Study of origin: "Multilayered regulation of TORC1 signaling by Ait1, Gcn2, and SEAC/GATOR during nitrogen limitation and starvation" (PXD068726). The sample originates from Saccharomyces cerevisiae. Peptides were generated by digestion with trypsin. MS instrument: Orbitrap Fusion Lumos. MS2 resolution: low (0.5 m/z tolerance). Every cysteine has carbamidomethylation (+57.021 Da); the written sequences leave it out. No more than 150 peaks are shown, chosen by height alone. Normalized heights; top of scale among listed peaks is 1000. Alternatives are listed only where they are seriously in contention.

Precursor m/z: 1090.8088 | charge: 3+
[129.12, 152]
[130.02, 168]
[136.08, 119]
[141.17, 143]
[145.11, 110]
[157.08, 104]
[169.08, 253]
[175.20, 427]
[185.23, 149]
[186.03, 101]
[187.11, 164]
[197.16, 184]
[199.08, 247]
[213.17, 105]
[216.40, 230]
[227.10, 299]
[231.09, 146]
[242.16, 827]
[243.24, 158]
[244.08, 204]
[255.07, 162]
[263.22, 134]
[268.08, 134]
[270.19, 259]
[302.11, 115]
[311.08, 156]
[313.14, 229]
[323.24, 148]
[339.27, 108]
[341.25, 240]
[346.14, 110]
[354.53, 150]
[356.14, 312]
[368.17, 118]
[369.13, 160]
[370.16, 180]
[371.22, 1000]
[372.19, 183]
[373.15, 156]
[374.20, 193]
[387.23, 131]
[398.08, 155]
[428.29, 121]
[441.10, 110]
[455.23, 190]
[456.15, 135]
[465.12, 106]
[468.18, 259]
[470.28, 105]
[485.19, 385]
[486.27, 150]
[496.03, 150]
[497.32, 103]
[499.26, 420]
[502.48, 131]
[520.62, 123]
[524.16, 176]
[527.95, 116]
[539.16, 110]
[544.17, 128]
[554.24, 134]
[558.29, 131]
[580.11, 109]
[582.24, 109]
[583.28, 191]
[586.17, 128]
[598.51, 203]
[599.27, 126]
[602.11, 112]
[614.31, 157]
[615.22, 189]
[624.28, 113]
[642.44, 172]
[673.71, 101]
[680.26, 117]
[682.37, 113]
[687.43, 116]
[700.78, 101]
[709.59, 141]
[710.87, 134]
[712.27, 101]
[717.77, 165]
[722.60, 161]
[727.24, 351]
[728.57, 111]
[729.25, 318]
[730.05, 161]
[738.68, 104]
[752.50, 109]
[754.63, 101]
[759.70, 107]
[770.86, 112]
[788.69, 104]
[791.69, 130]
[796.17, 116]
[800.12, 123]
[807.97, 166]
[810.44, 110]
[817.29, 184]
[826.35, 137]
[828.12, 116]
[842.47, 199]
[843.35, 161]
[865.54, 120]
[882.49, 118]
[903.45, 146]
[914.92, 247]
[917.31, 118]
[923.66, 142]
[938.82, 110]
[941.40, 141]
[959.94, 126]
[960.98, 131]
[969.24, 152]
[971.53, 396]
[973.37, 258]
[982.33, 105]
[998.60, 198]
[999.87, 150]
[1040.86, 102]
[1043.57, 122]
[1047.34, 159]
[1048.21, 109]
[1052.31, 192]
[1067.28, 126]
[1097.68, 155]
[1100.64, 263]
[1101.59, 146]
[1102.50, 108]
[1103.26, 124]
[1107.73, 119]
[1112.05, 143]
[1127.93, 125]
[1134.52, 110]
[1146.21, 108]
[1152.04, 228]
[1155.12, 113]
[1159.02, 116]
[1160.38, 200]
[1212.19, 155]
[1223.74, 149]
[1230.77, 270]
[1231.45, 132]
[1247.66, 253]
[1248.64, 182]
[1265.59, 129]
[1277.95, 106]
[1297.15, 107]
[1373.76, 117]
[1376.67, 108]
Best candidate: GAIVSGDNPEEEEDVDAS(+79.97)EFEEDEVKPVR (0.99)
PTMs: phosphorylation on S18; Molecular formula: C133H205N34O60P; Calculated mass: 3269.3773 Da; Error: +8.3 ppm; Backbone bonds with an ion: 17 of 28; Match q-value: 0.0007; Taxon: Saccharomyces cerevisiae; Measured neutral mass: 3269.405 Da
Fragment assignments: 129.12 = b2, 175.20 = y1, 242.16 = b3, 341.25 = b4, 371.22 = y3, 372.19 = y3 isotope, 428.29 = b5, 485.19 = b6, 486.27 = b6 isotope, 499.26 = y4, 598.51 = y5, 727.24 = y6, 842.47 = y7, 865.54 = y14++, 914.92 = y15++, 971.53 = y8, 1100.64 = y9, 1223.74 = b23-H3PO4++, 1247.66 = y10, 1248.64 = y10 isotope, 1376.67 = y11